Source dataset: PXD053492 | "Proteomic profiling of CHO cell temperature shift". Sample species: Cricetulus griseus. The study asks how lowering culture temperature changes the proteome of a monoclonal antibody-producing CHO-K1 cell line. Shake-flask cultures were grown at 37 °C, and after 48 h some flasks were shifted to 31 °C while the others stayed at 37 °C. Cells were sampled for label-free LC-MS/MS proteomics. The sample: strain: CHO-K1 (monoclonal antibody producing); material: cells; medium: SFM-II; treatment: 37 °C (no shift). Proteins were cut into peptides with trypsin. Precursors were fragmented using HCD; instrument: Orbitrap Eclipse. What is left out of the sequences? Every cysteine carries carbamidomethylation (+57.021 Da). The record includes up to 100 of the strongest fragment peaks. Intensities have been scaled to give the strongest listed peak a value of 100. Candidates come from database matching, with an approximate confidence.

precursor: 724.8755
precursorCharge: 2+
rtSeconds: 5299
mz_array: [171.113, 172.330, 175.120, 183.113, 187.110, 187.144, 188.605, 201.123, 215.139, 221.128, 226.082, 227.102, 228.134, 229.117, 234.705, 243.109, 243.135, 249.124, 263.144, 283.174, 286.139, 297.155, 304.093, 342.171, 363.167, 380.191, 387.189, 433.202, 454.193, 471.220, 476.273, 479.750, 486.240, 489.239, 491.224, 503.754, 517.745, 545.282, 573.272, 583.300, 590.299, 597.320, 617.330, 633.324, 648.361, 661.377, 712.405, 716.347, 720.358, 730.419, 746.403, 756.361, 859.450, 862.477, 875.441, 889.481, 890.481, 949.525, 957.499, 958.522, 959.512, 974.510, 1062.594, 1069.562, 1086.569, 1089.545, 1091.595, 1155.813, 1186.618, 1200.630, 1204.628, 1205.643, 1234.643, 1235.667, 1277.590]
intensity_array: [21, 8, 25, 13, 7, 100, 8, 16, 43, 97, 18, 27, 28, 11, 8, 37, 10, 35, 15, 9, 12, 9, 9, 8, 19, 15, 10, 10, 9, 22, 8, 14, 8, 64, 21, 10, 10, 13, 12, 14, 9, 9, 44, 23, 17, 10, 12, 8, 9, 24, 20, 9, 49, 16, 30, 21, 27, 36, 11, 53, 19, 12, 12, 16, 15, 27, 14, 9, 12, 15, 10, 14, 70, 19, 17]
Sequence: TFNQVEIKPEMI 99%
PTMs: none
Chemical formula: C65H105N15O20S
Mass error: -1.1 ppm
Bonds covered: 8 of 11
Measured neutral mass: 1447.736 Da
Cleavage: one end was not made by the enzyme
What each peak is:
  221.128 a2+
  489.239 y4+
  958.522 y8+
  859.450 y7+
  617.330 y5+
  249.124 b2+
  730.419 y6+
  471.220 y4-H2O+
  491.224 b4+
  363.167 b3+
  1069.562 y9-NH3+
  1200.630 y10+
  1086.569 y9+
  263.144 y2+
  573.272 b5-NH3+
  712.405 y6-H2O+
  1186.618 b10+
  590.299 b5+
  486.240 KPEM internal